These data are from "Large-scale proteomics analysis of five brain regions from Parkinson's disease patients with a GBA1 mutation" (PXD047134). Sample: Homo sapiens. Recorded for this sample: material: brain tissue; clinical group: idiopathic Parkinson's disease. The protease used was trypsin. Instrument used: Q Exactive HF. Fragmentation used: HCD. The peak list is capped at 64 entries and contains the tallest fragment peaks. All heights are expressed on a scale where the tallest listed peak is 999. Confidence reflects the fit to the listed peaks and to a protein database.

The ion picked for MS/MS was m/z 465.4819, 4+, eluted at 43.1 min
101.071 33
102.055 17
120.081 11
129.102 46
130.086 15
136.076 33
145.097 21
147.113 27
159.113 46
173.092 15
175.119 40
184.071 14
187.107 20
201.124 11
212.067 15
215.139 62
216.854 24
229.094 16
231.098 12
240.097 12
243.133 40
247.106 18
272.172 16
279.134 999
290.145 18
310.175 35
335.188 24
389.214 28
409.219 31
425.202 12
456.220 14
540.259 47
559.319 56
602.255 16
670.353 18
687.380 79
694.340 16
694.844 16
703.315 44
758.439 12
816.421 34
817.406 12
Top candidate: ITEQPLKEEEDEDRK (60%) or another sequence or form (40%)
Fragment ions: imm Q = 101.07 | imm E = 102.06 | y1-H2O = 129.10 | y1-NH3 = 130.09 | y1 = 147.11 | b2 = 215.14 | y11^2 = 694.34 | y11^2 M+1 = 694.84
Further peaks fit a co-eluting peptide: IEQGIVDR/2 at m/z 465.26, with y1 = 175.12 | b2 = 243.13 | y2 = 290.15 | y3 = 389.21 | y5 = 559.32 | y6 = 687.38 | y7 = 816.42